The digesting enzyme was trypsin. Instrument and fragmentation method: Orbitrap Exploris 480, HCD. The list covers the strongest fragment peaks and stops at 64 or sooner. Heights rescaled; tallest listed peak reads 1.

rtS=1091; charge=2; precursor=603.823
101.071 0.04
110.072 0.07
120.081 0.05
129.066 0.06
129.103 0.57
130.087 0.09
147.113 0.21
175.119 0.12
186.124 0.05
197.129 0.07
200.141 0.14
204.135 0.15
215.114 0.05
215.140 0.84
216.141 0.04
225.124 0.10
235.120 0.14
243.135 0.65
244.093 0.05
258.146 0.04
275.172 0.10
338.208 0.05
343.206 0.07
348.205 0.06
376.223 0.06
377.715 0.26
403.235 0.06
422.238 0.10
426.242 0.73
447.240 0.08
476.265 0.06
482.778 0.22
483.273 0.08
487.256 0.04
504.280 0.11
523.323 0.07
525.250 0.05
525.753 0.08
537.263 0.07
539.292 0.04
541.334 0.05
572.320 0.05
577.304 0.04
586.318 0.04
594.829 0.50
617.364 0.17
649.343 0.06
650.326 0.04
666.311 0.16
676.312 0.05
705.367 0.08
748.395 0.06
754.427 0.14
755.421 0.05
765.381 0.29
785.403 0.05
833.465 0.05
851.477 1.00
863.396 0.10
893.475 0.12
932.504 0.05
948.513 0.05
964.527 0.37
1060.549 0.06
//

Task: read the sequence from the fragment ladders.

Neutral precursor mass: 1205.631 Da, from m/z 603.823 at charge 2+.

From a start of water plus a proton (19.018), the y ions read from the C-terminal end:
y1 147.113: +128.095 = K
y2 204.135: +57.022 = G
y3 275.172: +71.037 = A
y4 422.238: +147.066 = F
y5 537.263: +115.025 = D
y6 666.311: +129.048 = E
y7 765.381: +99.070 = V
y8 893.475: +128.094 = K
y9 964.527: +71.052 = A
End of the y ladder to MH+: 242.11 = a gap (could be E + L/I, or N + Q, in either order)

The b-ion series, read from the N-terminus, with a start of 1.007 (one proton):
b2 243.135: +242.128 = a gap (could be E + L/I, or K + N, in either order)
b? 541.334: +298.199 = a gap (residues unknown)
b? 785.403: +244.069 = a gap (could be D + E, or M(+15.99) + P, in either order)
b? 1060.549: +275.146 = a gap (could be F + K, or F + Q, or K + M(+15.99), in either order)
From the last b ion to the whole peptide (MH+ - H2O): 128.08 = K

These steps get as far as [242.128]AKVEDFAGK, leaving the gaps open.

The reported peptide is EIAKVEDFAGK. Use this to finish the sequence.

EI weighs 242.127, for the gap of 242.128.
Its calculated mass is 1205.629 Da, and the precursor gives 1205.631.

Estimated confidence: secure
Fragment assignments:
215.140: a2
243.135: b2
129.103: y1-18
964.527: y9
765.381: y7
147.113: y1
666.311: y6
204.135: y2
893.475: y8
275.172: y3
225.124: b2-18
422.238: y4
130.087: y1-17
447.240: y8^2
537.263: y5
523.323: b5-18
1060.549: b10
785.403: b7
186.124: y2-18
120.081: Imm-F
541.334: b5
258.146: y3-17
Apparently also in the isolation window: EILPHIQTQK [z=2] - y3 376.223, y4 504.280, y5 617.364, y6 754.427, y7 851.477